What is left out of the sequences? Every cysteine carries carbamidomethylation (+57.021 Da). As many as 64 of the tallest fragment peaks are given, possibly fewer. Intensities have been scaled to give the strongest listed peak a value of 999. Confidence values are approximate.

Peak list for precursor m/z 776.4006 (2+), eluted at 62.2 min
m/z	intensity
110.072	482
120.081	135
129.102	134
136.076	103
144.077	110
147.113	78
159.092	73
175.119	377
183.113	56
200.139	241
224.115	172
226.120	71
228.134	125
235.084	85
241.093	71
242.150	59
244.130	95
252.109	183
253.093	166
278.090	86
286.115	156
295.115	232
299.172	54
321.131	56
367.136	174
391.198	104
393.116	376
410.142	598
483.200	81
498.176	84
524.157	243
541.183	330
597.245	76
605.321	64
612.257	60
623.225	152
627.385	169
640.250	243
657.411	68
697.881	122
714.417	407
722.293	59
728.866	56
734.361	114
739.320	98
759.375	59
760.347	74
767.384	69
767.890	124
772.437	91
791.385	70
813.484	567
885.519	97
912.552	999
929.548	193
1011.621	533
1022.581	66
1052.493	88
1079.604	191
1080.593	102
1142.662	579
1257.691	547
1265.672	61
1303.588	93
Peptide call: [+43.0058]-NHDMVVVSPILER - 99%
Chemical formula: C66H110N20O21S | Theoretical neutral mass: 1550.7875 Da | Matched intensity: 65% | Order taken from the database: P9-E12
What each peak is:
mz,ion
110.072,immonium H
175.119,y1
253.093,int HD
278.090,b2-17
295.115,b2
393.116,b3-17
410.142,b3
483.200,int HDMV
524.157,b4-17
541.183,b4
612.257,a5
623.225,b5-17
627.385,y5
640.250,b5
697.881,y12^2
714.417,y6
722.293,b6-17
739.320,b6
767.890,prec-17^2
813.484,y7
912.552,y8
1011.621,y9
1142.662,y10
1257.691,y11

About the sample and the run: Derived from Homo sapiens. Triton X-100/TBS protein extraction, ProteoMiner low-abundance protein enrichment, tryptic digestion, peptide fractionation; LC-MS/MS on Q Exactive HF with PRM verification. Conditions of this sample: material: liver tissue; method: LC-MS/MS, Q Exactive HF. Cleavage enzyme: trypsin. Fragmented using HCD.